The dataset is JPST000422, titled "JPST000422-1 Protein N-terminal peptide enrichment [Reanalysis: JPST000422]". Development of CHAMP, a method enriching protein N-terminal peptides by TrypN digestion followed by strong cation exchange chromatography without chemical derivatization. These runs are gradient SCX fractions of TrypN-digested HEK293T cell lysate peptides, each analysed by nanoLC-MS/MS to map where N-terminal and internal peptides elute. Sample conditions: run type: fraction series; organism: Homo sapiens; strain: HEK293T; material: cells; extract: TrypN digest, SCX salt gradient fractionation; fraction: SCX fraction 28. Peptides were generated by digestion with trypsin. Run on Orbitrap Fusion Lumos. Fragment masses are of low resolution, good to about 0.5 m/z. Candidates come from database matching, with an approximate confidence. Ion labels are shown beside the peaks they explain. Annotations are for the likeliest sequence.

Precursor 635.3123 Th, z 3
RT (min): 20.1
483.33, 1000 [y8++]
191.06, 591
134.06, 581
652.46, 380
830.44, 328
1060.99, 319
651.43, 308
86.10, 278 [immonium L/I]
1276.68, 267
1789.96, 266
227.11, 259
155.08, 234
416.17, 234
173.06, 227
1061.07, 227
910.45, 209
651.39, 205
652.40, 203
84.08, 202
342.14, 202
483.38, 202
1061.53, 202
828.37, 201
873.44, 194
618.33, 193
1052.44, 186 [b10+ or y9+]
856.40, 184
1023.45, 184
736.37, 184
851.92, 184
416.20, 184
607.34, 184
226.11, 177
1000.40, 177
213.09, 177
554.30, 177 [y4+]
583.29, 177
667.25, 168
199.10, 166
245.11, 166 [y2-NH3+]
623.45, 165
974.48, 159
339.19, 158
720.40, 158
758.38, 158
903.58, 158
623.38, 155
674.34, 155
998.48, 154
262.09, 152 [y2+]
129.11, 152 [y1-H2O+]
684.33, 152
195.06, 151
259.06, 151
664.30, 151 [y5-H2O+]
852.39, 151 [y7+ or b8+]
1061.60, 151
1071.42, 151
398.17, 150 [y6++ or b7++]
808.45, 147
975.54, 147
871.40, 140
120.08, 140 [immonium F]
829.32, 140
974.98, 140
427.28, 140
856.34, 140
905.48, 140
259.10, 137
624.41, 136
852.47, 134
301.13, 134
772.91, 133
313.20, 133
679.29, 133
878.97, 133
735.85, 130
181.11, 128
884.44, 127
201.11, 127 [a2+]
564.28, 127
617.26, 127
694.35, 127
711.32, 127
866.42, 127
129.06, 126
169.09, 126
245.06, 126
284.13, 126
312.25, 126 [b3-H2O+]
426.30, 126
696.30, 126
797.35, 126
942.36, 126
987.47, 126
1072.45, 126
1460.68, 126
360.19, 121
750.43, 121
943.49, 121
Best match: DITTC(+57.02)FGGSLGIQYEDK (confidence 0.85) or FPDSQNQLTHC(+57.02)SLSAAK (confidence 0.05)
Different peptides fit this precursor.
PTMs: carbamidomethylation on C5 | Molecular formula: C82H126N20O30S | Error: +25.3 ppm | Share of listed intensity explained: 16% | Cleavages seen: 3 of 16 | Precursor neutral mass: 1902.915 Da